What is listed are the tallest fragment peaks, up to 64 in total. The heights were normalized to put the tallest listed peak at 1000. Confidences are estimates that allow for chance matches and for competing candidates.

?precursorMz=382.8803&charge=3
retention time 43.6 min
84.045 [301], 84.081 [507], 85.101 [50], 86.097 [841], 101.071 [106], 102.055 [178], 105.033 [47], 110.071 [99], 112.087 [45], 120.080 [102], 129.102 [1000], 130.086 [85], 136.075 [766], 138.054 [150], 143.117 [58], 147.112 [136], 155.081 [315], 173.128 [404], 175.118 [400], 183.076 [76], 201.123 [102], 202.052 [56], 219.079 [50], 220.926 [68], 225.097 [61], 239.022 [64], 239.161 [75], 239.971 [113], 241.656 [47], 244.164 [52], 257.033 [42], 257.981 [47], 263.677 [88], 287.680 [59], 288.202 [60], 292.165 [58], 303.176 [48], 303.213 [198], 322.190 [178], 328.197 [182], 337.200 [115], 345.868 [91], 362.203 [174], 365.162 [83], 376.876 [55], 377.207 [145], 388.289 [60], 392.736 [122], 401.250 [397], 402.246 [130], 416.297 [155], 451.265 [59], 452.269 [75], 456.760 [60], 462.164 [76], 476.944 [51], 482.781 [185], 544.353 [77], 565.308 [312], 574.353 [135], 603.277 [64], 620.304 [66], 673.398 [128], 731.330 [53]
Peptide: (pyro)-QAYKEQIKR 0.99
Modifications: cyclisation to pyroglutamate on the N-terminus | Molecular formula: C51H83N15O15 | Error: -0.2 ppm | Bonds covered: 8 of 8
Ions assigned:
84.045 [301] "a1", 84.081 [507] "immonium K-NH3", 85.101 [50] "unassigned", 86.097 [841] "immonium L/I", 101.071 [106] "immonium Q", 102.055 [178] "immonium E", 105.033 [47] "unassigned", 110.071 [99] "unassigned", 112.087 [45] "immonium R-NH3", 120.080 [102] "unassigned", 129.102 [1000] "unassigned", 130.086 [85] "unassigned", 136.075 [766] "immonium Y", 138.054 [150] "unassigned", 143.117 [58] "unassigned", 147.112 [136] "unassigned", 155.081 [315] "a2", 173.128 [404] "unassigned", 175.118 [400] "y1", 183.076 [76] "b2", 201.123 [102] "unassigned", 202.052 [56] "unassigned", 219.079 [50] "unassigned", 220.926 [68] "unassigned", 225.097 [61] "unassigned", 239.022 [64] "unassigned", 239.161 [75] "unassigned", 239.971 [113] "unassigned", 241.656 [47] "unassigned", 244.164 [52] "unassigned", 257.033 [42] "unassigned", 257.981 [47] "unassigned", 263.677 [88] "unassigned", 287.680 [59] "unassigned", 288.202 [60] "unassigned", 292.165 [58] "internal-YK", 303.176 [48] "unassigned", 303.213 [198] "y2", 322.190 [178] "y7 3+", 328.197 [182] "y5-H2O 2+", 337.200 [115] "y5 2+", 345.868 [91] "y8 3+", 362.203 [174] "unassigned", 365.162 [83] "unassigned", 376.876 [55] "precursor-H2O 3+", 377.207 [145] "precursor-NH3 3+", 388.289 [60] "unassigned", 392.736 [122] "y6-NH3 2+", 401.250 [397] "y6 2+", 402.246 [130] "unassigned", 416.297 [155] "y3", 451.265 [59] "unassigned", 452.269 [75] "unassigned", 456.760 [60] "unassigned", 462.164 [76] "unassigned", 476.944 [51] "unassigned", 482.781 [185] "y7 2+", 544.353 [77] "y4", 565.308 [312] "unassigned", 574.353 [135] "unassigned", 603.277 [64] "b5", 620.304 [66] "unassigned", 673.398 [128] "y5", 731.330 [53] "b6"

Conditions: Organisms in this study: Homo sapiens and Mus musculus. Cleavage enzyme: trypsin. Measurements were performed with Q Exactive as the instrument.